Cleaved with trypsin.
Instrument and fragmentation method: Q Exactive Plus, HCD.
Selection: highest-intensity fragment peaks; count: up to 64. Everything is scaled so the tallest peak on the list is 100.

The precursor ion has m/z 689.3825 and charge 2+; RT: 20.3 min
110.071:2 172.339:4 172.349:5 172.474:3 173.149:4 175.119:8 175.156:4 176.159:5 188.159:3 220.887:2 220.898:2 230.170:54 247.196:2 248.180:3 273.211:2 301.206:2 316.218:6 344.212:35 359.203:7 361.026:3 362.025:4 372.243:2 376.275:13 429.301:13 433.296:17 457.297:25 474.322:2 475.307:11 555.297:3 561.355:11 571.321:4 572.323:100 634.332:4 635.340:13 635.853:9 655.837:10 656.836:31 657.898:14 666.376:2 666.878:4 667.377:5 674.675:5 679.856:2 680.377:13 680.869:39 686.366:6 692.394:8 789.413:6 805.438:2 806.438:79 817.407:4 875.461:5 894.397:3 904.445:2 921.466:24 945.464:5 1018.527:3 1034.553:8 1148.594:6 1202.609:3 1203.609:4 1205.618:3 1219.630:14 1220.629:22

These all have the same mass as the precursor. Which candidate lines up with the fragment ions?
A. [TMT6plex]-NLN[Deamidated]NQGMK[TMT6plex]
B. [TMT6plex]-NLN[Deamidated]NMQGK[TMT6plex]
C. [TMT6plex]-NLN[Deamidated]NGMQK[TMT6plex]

B, sequence [TMT6plex]-NLN[Deamidated]NMQGK[TMT6plex]. Tally of matched b and y ions: 9 for A, 13 for B and 9 for C.

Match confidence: very high
Peak labels:
| m/z | ion |
|---|---|
| 376.275 | y1 +K[TMT6plex] |
| 433.296 | y2 +G |
| 561.355 | y3 +Q |
| 692.394 | y4 +M |
| 806.438 | y5 +N |
| 921.466 | y6 +N[Deamidated] |
| 1034.553 | y7 +L |
| 344.212 | b1 +[TMT6plex]-N |
| 457.297 | b2 +L |
| 572.323 | b3 +N[Deamidated] |
| 686.366 | b4 +N |
| 817.407 | b5 +M |
| 945.464 | b6 +Q |
| 789.413 | y5-NH3 |
| 904.445 | y6-NH3 |
| 555.297 | b3-NH3 |
| 316.218 | a1 |
| 429.301 | a2 |
| 680.377 | p-H2O++ |
| 680.869 | p-NH3++ |
| 230.170 | cleaved tag |